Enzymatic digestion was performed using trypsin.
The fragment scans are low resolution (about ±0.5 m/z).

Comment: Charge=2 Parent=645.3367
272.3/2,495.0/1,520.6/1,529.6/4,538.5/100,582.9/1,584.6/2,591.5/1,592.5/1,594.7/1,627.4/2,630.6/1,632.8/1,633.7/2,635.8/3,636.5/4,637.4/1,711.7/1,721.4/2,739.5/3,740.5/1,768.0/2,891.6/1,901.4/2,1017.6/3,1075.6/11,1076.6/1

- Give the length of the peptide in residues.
  Number of residues: 11.

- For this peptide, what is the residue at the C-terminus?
  Arginine, symbol R.

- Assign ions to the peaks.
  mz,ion
538.5,y9^2
1075.6,y9
636.5,prec-H2O^2
529.6,y9-H2O^2
272.3,y2-H2O
1076.6,y9 13C

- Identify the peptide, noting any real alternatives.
  #1 TIPSGLHFFDR [99%]